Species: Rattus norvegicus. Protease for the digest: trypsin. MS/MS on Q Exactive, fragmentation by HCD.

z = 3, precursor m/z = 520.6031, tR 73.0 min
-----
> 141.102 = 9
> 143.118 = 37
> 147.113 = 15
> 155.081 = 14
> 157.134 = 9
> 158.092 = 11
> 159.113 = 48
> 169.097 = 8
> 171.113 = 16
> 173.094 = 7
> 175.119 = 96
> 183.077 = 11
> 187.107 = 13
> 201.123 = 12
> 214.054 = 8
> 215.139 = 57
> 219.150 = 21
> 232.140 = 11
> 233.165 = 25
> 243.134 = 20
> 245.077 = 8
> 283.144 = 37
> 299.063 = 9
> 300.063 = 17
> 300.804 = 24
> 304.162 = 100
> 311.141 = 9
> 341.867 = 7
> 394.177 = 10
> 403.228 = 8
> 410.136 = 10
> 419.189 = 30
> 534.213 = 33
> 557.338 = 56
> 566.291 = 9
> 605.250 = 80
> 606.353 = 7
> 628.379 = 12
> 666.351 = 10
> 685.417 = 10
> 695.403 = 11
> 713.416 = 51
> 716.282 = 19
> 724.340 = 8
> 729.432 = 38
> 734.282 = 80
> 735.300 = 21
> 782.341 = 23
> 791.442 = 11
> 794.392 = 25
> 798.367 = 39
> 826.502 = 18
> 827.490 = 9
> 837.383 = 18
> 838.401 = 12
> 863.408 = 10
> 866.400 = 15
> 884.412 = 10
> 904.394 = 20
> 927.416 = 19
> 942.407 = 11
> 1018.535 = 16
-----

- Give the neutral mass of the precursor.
  The calculation (m/z − 1.00728) × 3 returns 1558.787 Da.

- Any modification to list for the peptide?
  Nope.

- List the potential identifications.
  1. KILDSVGIEADDER (prob. 99%)

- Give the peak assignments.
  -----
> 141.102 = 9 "unassigned"
> 143.118 = 37 "internal-GI-CO"
> 147.113 = 15 "unassigned"
> 155.081 = 14 "unassigned"
> 157.134 = 9 "unassigned"
> 158.092 = 11 "y1-NH3"
> 159.113 = 48 "internal-SV-CO"
> 169.097 = 8 "internal-SV-H2O"
> 171.113 = 16 "internal-GI"
> 173.094 = 7 "unassigned"
> 175.119 = 96 "y1"
> 183.077 = 11 "unassigned"
> 187.107 = 13 "internal-SV"
> 201.123 = 12 "unassigned"
> 214.054 = 8 "unassigned"
> 215.139 = 57 "internal-IE-CO"
> 219.150 = 21 "unassigned"
> 232.140 = 11 "unassigned"
> 233.165 = 25 "unassigned"
> 243.134 = 20 "internal-IE"
> 245.077 = 8 "internal-DE"
> 283.144 = 37 "unassigned"
> 299.063 = 9 "unassigned"
> 300.063 = 17 "unassigned"
> 300.804 = 24 "unassigned"
> 304.162 = 100 "y2"
> 311.141 = 9 "unassigned"
> 341.867 = 7 "unassigned"
> 394.177 = 10 "unassigned"
> 403.228 = 8 "unassigned"
> 410.136 = 10 "unassigned"
> 419.189 = 30 "y3"
> 534.213 = 33 "y4"
> 557.338 = 56 "b5"
> 566.291 = 9 "unassigned"
> 605.250 = 80 "y5"
> 606.353 = 7 "unassigned"
> 628.379 = 12 "unassigned"
> 666.351 = 10 "unassigned"
> 685.417 = 10 "unassigned"
> 695.403 = 11 "b7-H2O"
> 713.416 = 51 "b7"
> 716.282 = 19 "y6-H2O"
> 724.340 = 8 "unassigned"
> 729.432 = 38 "unassigned"
> 734.282 = 80 "y6"
> 735.300 = 21 "unassigned"
> 782.341 = 23 "unassigned"
> 791.442 = 11 "unassigned"
> 794.392 = 25 "unassigned"
> 798.367 = 39 "unassigned"
> 826.502 = 18 "b8"
> 827.490 = 9 "unassigned"
> 837.383 = 18 "unassigned"
> 838.401 = 12 "unassigned"
> 863.408 = 10 "unassigned"
> 866.400 = 15 "unassigned"
> 884.412 = 10 "unassigned"
> 904.394 = 20 "y8"
> 927.416 = 19 "unassigned"
> 942.407 = 11 "unassigned"
> 1018.535 = 16 "unassigned"
-----

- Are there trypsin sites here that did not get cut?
  Missed cleavage count: 1; located after K1.

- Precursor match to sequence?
  theoretical_mz=520.6019; error=+2.3 ppm.

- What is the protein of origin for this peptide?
  Large ribosomal subunit protein P2 (Rplp2, P02401), residues 25 to 38 (shared; other genes: 1).

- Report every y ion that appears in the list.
  y1, y2, y3, y4, y5, y6 and y8.